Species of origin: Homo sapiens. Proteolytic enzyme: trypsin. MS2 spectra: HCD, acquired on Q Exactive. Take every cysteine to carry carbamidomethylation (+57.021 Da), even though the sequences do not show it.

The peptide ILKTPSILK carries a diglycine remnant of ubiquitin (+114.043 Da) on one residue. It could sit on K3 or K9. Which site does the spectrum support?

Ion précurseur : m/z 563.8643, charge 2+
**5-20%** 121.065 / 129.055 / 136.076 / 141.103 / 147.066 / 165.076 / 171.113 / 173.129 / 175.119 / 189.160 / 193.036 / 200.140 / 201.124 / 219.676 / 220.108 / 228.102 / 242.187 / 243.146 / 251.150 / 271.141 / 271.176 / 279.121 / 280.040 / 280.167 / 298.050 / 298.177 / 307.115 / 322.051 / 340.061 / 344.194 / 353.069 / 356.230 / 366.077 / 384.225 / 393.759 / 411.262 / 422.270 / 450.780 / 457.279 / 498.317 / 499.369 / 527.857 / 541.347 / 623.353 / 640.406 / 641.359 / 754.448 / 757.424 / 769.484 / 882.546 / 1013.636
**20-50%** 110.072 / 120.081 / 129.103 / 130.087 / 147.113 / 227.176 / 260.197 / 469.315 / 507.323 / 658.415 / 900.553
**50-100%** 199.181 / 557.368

Site: K3. Peptide: ILK[+114.0429]TPSILK. y1 at 147.113, y5 at 557.368 and y6 at 658.415 will fit K3 but will not fit K9.

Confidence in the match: firm
Peak annotations:
- y1, 147.11
- y2, 260.20
- y5, 557.37
- y6, 658.42
- y7, 900.55
- y7 2+, 450.78
- y8, 1013.64
- y8 2+, 507.32
- b2, 227.18
- b3, 469.32
- b6, 754.45
- y1-H2O, 129.10
- y1-NH3, 130.09
- y2-H2O, 242.19
- y6-H2O, 640.41
- y7-H2O, 882.55
- y8-H2O 2+, 498.32
- a2, 199.18
- int. SI-CO, 173.13
- int. SI, 201.12
- int. PSI-H2O, 280.17
- int. PSI, 298.18
- int. K[+114.0429]T, 344.19
- int. LK[+114.0429], 356.23
- int. PSIL, 411.26
- int. LK[+114.0429]T, 457.28